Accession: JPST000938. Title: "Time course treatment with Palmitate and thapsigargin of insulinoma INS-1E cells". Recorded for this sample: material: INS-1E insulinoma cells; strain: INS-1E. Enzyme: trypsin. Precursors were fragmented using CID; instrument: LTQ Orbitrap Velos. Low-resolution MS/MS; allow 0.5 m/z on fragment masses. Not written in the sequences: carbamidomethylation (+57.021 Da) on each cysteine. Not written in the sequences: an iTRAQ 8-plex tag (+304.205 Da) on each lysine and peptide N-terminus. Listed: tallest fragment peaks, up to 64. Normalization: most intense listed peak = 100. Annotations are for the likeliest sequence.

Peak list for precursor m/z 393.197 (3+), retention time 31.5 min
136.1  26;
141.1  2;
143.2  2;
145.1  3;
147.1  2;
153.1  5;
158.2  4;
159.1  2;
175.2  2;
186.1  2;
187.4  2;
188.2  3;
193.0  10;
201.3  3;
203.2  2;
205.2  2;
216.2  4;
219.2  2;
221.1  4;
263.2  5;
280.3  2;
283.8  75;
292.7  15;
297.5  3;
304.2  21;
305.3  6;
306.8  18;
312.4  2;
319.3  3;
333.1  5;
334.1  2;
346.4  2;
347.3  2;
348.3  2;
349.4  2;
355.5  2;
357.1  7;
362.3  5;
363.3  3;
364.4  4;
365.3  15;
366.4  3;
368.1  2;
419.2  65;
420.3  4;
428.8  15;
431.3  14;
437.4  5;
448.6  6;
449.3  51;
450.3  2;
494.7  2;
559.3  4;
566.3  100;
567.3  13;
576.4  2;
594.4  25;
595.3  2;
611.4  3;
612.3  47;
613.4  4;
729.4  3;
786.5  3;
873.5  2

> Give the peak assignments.
175.2 y1 | 304.2 y2 | 419.2 y3 | 566.3 y4 | 283.8 y4 2+ | 729.4 y5 | 365.3 y5 2+ | 786.5 y6 | 449.3 b2 | 612.3 b3 | 306.8 b3 2+ | 158.2 y1-NH3 | 431.3 b2-H2O | 594.4 b3-H2O | 428.8 b5-H2O 2+ | 364.4 a1 | 136.1 imm. Y | 420.3 y3 13C | 450.3 b2 13C | 567.3 y4 13C | 595.3 b3-H2O 13C | 613.4 b3 13C

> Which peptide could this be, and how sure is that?
SGYFDER - 0.99